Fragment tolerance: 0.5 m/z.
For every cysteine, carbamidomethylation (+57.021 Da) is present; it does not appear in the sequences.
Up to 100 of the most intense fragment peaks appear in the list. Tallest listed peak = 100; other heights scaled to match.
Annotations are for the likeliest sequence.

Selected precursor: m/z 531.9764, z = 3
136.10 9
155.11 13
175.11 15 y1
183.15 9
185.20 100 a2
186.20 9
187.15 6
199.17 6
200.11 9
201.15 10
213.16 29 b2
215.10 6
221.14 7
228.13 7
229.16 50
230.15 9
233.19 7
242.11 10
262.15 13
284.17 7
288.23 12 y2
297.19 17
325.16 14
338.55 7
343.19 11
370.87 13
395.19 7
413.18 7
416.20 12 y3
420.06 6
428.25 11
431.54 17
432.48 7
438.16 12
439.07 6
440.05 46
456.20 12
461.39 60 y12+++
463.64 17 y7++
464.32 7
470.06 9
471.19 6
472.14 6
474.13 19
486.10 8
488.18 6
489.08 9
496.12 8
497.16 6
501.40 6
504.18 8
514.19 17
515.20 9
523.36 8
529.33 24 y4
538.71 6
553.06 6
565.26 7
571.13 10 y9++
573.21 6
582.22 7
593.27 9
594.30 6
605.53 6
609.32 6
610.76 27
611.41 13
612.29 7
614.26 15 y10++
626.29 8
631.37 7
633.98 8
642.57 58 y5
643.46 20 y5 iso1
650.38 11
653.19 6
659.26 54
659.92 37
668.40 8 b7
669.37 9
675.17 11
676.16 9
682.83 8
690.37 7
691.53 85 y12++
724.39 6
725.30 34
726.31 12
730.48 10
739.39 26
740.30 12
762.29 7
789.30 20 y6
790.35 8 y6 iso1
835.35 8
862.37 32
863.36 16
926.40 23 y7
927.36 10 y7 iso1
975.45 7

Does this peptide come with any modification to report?
Yep: oxidation on M9.

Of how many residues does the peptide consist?
Its length is 14 residues.

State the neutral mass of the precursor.
Evaluating 3 × (m/z − 1.00728) gives 1592.907 Da.

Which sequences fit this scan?
VIPGSTIHM[Oxidation]ILQLR, probability 99%